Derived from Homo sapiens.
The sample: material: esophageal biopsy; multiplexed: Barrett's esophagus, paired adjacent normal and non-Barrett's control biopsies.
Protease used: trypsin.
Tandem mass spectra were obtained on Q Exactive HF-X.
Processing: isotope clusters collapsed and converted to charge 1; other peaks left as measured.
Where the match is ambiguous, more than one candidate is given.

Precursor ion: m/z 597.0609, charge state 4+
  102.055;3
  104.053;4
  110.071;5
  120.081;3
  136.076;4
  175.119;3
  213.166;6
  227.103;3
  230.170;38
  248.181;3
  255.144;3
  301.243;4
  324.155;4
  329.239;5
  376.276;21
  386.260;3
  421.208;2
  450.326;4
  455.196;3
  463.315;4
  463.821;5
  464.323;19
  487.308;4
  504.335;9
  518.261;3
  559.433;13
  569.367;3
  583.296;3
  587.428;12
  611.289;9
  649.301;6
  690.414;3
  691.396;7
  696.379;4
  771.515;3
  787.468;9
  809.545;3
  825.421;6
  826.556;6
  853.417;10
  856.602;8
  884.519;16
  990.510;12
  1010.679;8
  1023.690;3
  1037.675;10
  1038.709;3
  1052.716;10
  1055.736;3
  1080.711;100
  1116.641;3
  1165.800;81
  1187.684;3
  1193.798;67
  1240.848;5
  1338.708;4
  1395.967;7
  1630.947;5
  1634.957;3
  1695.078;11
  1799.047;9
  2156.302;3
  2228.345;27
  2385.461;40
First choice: GGRPNEIEPPPPEMPPWQK(tmt)
Probability: 90%
Molecular formula: C105[13C]4H166N27[15N]O30S | Backbone bonds with an ion: 8 of 18 | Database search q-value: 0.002
What each peak is: 102.055 [Imm-E] | 104.053 [Imm-M] | 230.170 [whole tag] | 376.276 [y1] | 487.308 [y2-NH3] | 504.335 [y2] | 583.296 [a6] | 611.289 [b6] | 690.414 [y3] | 787.468 [y4] | 825.421 [a8] | 853.417 [b8] | 884.519 [y5] | 1338.708 [y9]